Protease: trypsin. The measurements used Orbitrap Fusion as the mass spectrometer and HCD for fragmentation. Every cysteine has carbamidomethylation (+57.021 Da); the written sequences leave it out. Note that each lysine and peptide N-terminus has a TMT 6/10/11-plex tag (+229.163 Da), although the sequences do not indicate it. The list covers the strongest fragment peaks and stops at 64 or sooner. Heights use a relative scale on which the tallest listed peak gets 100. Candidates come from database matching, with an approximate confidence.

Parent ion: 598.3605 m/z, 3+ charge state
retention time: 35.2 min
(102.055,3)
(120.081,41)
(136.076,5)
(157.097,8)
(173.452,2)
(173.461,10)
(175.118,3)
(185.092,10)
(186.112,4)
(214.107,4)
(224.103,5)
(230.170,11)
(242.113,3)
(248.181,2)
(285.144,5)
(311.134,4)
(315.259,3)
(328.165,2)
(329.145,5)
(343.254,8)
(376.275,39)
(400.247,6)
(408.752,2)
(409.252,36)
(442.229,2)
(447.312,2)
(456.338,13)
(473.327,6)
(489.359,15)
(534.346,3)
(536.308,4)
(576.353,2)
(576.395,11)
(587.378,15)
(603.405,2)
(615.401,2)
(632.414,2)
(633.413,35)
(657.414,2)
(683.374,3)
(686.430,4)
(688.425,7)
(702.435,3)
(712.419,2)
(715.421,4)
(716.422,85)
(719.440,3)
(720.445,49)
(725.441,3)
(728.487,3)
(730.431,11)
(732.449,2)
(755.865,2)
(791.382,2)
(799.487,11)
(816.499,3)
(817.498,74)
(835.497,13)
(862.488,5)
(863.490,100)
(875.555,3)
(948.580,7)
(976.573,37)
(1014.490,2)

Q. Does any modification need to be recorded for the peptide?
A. Modifications to report: none.

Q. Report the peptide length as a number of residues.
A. A total of 12 residues.

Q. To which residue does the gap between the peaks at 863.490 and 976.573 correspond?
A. Subtraction gives 113.083, which matches the residue mass of leucine or isoleucine (L/I) (113.084).

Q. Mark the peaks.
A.
  376.28 y1+
  489.36 y2+
  576.40 y3+
  633.41 y4+
  720.45 y5+
  817.50 y6+
  409.25 y6++
  343.25 b1+
  456.34 b2+
  587.38 b3+
  716.42 b4+
  863.49 b5+
  976.57 b6+
  615.40 y4-H2O+
  702.44 y5-H2O+
  799.49 y6-H2O+
  400.25 y6-H2O++
  315.26 a1+
  688.43 a4+
  835.50 a5+
  948.58 a6+
  157.10 internal PS-CO
  185.09 internal PS
  224.10 internal PSG-H2O
  242.11 internal PSG
  329.15 internal PSGS
  442.23 internal PSGSL
  102.06 imm. E
  120.08 imm. F
  230.17 whole tag

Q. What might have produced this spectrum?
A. LIMEFLPSGSLK
Posterior probability: 99%

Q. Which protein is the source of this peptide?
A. Tyrosine-protein kinase JAK1 (JAK1, P23458), residues 954 to 965.